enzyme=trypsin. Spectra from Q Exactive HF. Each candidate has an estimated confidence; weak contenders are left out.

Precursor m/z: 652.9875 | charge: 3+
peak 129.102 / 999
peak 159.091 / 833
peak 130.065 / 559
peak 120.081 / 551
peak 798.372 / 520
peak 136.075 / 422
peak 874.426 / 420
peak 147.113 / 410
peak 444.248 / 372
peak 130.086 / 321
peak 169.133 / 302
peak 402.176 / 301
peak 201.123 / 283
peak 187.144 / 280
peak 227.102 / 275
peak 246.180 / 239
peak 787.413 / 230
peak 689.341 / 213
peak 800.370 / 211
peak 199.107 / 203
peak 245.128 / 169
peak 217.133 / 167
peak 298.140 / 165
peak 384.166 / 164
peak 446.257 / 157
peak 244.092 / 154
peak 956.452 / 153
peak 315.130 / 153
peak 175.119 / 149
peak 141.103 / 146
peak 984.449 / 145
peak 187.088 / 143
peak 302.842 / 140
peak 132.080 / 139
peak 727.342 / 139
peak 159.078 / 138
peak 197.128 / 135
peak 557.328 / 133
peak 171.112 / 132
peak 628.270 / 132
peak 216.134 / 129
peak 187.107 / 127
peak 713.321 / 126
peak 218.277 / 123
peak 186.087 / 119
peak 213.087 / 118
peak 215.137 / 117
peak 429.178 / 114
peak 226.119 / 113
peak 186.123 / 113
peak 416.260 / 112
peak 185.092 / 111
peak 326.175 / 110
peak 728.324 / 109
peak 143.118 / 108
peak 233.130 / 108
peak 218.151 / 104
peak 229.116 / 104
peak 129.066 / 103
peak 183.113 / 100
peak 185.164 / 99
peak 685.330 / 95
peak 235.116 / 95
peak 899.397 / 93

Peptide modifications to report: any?
No, nothing to report.

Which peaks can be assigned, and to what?
| m/z | ion |
|---|---|
| 147.113 | y1 +K |
| 246.180 | y2 +V |
| 446.257 | y4 +AE |
| 689.341 | y6 +NE |
| 874.426 | y8 +GQ |
| 402.176 | b3 +YTH |
| 628.270 | b5 +PE |
| 727.342 | b6 +V |
| 798.372 | b7 +A |
| 984.449 | b8 +W |
| 129.102 | y1-H2O |
| 130.086 | y1-NH3 |
| 800.370 | y7-NH3 |
| 956.452 | y9-NH3 |
| 384.166 | b3-H2O |
| 315.130 | internal NEA |
| 136.075 | imm. Y |
| 159.091 | imm. W |

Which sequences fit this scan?
  YTHPEVAWVGQNEAEVK, 99%

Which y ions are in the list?
y1, y2, y4, y6 and y8.

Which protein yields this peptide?
Dihydrolipoyl dehydrogenase (Aud_000332, A0A8E0QJH0, Aspergillus udagawae), residues 399 to 415; number of other genes with the same peptide: 3.

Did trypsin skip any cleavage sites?
It has none.